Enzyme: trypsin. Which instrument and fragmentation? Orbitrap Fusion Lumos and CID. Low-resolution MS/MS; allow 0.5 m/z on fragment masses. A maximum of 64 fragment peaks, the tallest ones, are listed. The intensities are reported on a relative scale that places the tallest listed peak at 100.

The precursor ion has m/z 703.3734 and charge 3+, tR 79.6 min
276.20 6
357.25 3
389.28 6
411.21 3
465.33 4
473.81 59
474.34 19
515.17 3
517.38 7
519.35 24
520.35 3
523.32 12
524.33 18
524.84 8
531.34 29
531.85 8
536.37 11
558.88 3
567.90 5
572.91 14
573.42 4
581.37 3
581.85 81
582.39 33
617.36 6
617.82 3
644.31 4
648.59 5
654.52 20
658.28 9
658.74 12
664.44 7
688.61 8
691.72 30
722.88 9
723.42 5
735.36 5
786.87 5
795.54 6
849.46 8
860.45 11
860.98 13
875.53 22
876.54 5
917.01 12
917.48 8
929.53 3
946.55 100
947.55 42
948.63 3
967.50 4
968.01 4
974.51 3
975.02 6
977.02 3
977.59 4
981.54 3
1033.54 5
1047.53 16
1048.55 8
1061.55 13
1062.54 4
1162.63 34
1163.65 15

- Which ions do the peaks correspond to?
  - 946.55: y8
- 581.85: b8^2
- 473.81: y8^2
- 947.55: y8+i
- 1162.63: b8
- 531.34: b7^2
- 519.35: b2
- 875.53: b6
- 524.33: y9^2
- 1047.53: y9
- 1163.65: b8+i
- 572.91: b8-H2O^2
- 1061.55: b7
- 917.01: b14^2
- 860.45: b13^2
- 536.37: y4
- 722.88: b11^2
- 849.46: y7
- 1048.55: y9+i
- 664.44: y5
- 276.20: y2
- 389.28: y3
- 795.54: y14^2
- 617.36: y10^2
- 876.54: b6+i
- 1033.54: a7
- 735.36: y6
- 967.50: b15^2
- 1062.54: b7+i
- 929.53: y8-NH3
- 520.35: b2+i

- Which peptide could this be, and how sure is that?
  #1 [+304.2071]-TLPGSDWTPNAQFITR: confident

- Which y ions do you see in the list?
  y2, y3, y4, y5, y6, y7, y8, y9, y10 and y14.